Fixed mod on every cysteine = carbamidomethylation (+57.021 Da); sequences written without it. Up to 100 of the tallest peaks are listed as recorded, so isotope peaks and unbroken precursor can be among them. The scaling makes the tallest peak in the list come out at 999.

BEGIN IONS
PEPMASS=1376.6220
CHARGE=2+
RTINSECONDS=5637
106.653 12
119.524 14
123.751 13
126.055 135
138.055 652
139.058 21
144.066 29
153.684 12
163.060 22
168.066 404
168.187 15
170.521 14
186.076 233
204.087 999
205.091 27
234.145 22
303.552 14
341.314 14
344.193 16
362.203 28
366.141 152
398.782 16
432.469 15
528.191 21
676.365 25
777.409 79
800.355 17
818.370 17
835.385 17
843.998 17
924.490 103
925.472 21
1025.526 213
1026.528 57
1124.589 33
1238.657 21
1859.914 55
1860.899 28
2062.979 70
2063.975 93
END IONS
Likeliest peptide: GQSYSVN(+892.32)VTFTSNIQSK (confidence 0.90)
Molecular formula: C114H182N24O54 | Precursor error: +2.2 ppm | Intensity explained: 90% | Cleavages seen: 8 of 16 | Source protein: NPC intracellular cholesterol transporter 2 (NPC2, P61916) | Order not shown by the fragments: G1-V6, S12-I14, S16-K17
Matched peaks:
HexNAc oxonium: 204.087
HexNAc fragment oxonium: 138.055
HexNAc-2H2O oxonium: 168.066
HexNAc-H2O oxonium: 186.076
y9: 1025.526
HexHexNAc oxonium: 366.141
y8: 924.490
Y1 iso1: 2063.975
y7: 777.409
Y1: 2062.979
y9 iso1: 1026.528
Y0: 1859.914
y10: 1124.589
HexNAc fragment oxonium: 144.066
y3: 362.203
HexNAc oxonium iso1: 205.091
y6: 676.365
y2: 234.145
y11: 1238.657
Hex2HexNAc oxonium: 528.191
HexNAc fragment oxonium iso1: 139.058
b8-NH3: 818.370
b8: 835.385
y3-H2O: 344.193

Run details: Organism(s): Homo sapiens. Sample conditions: run type: fraction series; material: kidney cortex biopsy, pooled; fraction: gel slice 21. Digestion: trypsin. The measurements were made on Q Exactive HF.